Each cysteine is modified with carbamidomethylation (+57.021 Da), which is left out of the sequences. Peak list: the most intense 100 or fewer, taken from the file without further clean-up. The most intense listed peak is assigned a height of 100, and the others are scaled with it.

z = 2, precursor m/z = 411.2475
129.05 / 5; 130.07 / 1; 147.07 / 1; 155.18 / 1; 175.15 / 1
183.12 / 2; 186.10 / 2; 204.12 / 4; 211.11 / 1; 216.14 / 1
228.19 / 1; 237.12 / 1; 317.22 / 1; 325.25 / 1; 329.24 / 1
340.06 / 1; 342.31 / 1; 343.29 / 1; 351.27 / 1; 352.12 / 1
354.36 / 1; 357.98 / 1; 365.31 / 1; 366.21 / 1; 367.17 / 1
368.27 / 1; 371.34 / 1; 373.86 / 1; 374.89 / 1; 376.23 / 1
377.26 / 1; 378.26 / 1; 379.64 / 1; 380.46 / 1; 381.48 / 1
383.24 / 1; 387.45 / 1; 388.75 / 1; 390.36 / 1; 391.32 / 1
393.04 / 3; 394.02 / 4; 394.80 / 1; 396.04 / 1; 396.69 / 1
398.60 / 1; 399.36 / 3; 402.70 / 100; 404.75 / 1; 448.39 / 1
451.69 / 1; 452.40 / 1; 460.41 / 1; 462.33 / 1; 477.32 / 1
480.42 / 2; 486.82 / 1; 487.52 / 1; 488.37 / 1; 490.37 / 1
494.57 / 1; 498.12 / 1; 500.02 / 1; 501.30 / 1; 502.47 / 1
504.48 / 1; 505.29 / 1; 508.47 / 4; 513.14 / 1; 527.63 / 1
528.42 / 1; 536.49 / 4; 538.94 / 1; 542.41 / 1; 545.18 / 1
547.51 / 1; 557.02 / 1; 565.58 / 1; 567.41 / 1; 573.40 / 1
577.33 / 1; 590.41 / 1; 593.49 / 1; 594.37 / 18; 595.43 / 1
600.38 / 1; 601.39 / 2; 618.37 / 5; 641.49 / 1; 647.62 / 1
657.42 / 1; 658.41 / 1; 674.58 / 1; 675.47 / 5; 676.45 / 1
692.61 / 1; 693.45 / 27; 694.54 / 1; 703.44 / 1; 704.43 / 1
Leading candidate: KVNYIGK
Posterior probability: 99%
Runners-up: none close
Molecular formula: C38H64N10O10
Precursor error: -0.3 ppm
Cleavages seen: 4 of 6
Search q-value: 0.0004
From protein: Aminotransferase, class V (NWMN_1616, A0A0H3K8Z8)
Organism: Staphylococcus aureus
Residues whose order the peaks leave open: N3-I5
What each peak is:
129.05 y1-H2O
204.12 y2
402.70 precursor-H2O(2+)
594.37 y5
595.43 y5 isotope
618.37 b5
675.47 b6
676.45 b6 isotope
693.45 y6
694.54 y6 isotope

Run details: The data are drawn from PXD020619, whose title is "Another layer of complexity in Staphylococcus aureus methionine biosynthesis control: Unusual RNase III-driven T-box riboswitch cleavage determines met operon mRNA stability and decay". This sample is of Staphylococcus aureus subsp. aureus str. Newman origin. The digest was prepared with trypsin. Fragmentation technique: CID. Fragment m/z values are accurate only to about 0.5.